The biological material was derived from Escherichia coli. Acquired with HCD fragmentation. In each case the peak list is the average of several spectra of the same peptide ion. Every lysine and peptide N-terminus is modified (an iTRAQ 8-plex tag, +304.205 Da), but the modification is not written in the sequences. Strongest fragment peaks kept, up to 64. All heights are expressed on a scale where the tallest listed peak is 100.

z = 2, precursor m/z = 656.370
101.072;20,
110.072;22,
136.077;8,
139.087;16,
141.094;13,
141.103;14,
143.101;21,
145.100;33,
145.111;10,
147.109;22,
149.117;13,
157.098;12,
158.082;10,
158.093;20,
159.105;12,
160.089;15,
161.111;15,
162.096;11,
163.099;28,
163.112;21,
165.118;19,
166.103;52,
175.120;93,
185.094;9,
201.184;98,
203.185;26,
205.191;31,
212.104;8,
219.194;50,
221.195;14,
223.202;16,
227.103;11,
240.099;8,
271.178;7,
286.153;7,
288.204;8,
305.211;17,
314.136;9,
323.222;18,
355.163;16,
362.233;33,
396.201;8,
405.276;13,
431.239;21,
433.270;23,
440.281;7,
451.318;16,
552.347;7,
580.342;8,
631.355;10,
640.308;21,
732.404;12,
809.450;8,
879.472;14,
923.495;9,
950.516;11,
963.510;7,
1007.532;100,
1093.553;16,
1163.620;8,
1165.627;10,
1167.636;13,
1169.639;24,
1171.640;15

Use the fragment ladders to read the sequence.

For precursor m/z 656.370 and charge 2+: neutral mass 1310.725 Da.

For the y series, read from the C-terminus and start from water plus a proton (19.018):
y1 175.120: +156.102 = R
y2 288.204: +113.084 = L/I
y 631.355: +343.151 = an open gap
y 732.404: +101.049 = T
y 879.472: +147.068 = F
y 950.516: +71.044 = A
Last y -> MH+ (whole peptide): 361.22 = G with the terminal +304.21

Reading from the N-terminal end, the b series starts at a proton (1.007):
b1 362.233: +361.226 = G with the terminal +304.21
b2 433.270: +71.037 = A
b3 580.342: +147.072 = F
b 809.450: +229.108 = a gap, perhaps Q + T
b 923.495: +114.045 = N
From the end of the b ladder to the whole peptide (MH+, less water): 370.23 = an open gap

Given the precursor mass, the b ion at 809.450 and the y ion at 631.355 break bonds that are 128.07 apart: a gap, perhaps Q, or A + G
Given the precursor mass, the b ion at 923.495 and the y ion at 288.204 break bonds that are 101.04 apart: T

These singly charged ions give only part of the sequence: GAFT<gap 128.07>NTLR. L is written for L/I.

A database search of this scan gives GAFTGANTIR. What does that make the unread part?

The gap of 128.07 is GA, calculated 128.059.
Calculated mass 1310.725 Da; observed 1310.725 Da.

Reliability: 99%
Peak labels:
y1: 175.120
b1: 362.233
b2: 433.270
y8-H2O++: 431.239
y1-NH3: 158.093
intact tag: 305.211
y8: 879.472
a2: 405.276
y7: 732.404
y9: 950.516
y6: 631.355
b7: 923.495
b6: 809.450
b3: 580.342
y2: 288.204
y2-NH3: 271.178
a3: 552.347